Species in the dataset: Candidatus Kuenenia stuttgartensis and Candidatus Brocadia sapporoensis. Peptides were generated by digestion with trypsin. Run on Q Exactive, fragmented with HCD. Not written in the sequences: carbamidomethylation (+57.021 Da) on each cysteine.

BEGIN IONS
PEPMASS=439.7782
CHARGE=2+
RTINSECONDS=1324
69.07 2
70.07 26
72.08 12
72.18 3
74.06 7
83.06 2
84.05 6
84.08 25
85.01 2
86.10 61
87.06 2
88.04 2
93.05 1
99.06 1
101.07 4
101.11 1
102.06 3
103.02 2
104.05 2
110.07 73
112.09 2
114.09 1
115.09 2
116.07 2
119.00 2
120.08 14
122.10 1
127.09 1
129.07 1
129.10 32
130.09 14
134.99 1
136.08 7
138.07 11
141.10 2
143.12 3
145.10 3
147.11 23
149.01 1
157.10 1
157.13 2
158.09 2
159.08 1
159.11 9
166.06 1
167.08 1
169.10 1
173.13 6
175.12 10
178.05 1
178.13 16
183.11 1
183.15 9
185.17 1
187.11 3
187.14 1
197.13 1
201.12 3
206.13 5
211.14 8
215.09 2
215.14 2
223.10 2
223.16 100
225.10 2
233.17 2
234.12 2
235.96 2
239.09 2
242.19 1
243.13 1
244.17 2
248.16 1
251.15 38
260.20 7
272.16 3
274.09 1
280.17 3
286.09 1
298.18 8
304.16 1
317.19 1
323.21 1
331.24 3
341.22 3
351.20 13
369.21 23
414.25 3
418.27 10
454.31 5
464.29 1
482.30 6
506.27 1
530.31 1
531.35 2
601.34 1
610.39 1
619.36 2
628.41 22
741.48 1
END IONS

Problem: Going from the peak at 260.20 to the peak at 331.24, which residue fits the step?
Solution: Difference 71.04, in line with alanine (A) (residue mass 71.04).

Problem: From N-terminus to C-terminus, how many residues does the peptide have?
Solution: Its length is 8 residues.

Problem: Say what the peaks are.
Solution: immonium P 70.07, immonium K-NH3 84.08, immonium L/I 86.10, immonium K 101.11, immonium H 110.07, y1-H2O 129.10, y1-NH3 130.09, y1 147.11, internal SA 159.08, internal IP-CO 183.15, y4-NH3²⁺ 201.12, internal IP 211.14, a2 223.16, y2-H2O 242.19, b2 251.15, y2 260.20, internal ISA 272.16, internal PIS-H2O 280.17, internal PIS 298.18, y3 331.24, internal PISA 369.21, y4 418.27, internal PISAI 482.30, b5-H2O 530.31, y5 531.35, b6-H2O 601.34, y6-H2O 610.39, b6 619.36, y6 628.41, y7 741.48

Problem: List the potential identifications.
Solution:
- HIPISAIK [0.99]

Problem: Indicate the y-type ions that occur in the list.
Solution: y1, y2, y3, y4, y5, y6 and y7.

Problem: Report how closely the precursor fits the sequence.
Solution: Using the theoretical m/z of 439.7765, one obtains an error of +3.8 ppm.

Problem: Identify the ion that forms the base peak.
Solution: That's a2 at m/z 223.16, in other words the first 2 residues (HI), charge 1+, minus CO.

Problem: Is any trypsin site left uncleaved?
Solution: No, none.